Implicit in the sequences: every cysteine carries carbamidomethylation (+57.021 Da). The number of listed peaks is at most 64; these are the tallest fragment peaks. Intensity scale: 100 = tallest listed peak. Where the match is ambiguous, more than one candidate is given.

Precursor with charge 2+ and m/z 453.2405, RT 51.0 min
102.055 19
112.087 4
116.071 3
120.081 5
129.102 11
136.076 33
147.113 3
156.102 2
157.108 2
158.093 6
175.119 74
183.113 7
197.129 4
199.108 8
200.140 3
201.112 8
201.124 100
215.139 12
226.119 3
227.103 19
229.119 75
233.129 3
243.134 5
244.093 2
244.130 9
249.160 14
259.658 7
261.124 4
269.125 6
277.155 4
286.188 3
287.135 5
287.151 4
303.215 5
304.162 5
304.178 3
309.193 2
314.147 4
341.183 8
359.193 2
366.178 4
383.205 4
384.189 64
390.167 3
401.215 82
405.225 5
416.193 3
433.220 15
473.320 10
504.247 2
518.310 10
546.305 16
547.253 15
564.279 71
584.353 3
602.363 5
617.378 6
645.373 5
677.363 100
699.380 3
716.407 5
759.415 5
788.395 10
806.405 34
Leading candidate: VEIYPER - 99%
PTMs: none
Molecular formula: C41H64N10O13
Calculated mass: 904.4654 Da
Precursor mass error: +1.1 ppm
Matched intensity: 79%
Species: Fusobacterium nucleatum
Order not shown by the fragments: none
Identified fragments: 102.055 = immonium E, 112.087 = immonium R-NH3, 136.076 = immonium Y, 157.108 = y1-H2O, 158.093 = y1-NH3, 175.119 = y1, 199.108 = internal-PE-CO, 201.124 = a2, 215.139 = internal-EI-CO, 227.103 = internal-PE, 229.119 = b2, 233.129 = internal-YP-CO, 243.134 = internal-EI, 249.160 = internal-IY-CO, 261.124 = internal-YP, 277.155 = internal-IY, 287.135 = y2-NH3, 304.162 = y2, 383.205 = y3-H2O, 384.189 = y3-NH3, 390.167 = internal-YPE, 401.215 = y3, 547.253 = y4-NH3, 564.279 = y4, 677.363 = y5, 788.395 = y6-H2O, 806.405 = y6

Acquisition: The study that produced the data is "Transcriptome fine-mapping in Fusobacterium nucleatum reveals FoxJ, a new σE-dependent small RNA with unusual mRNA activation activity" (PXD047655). Sample source (organism): Fusobacterium nucleatum subsp. nucleatum ATCC 23726. The study maps transcript 5' and 3' ends in Fusobacterium nucleatum and characterises FoxJ, a sigma E-dependent small RNA. Proteomics compared cells overexpressing FoxJ from a plasmid with empty-plasmid controls, by analysis of an excised SDS gel band and by label-free total proteome analysis. The sample: strain: ATCC 23726; material: cells; genome: NZ_CP028109.1. The peptides result from digestion with trypsin. Fragmentation was carried out by HCD, with Orbitrap Fusion as the instrument.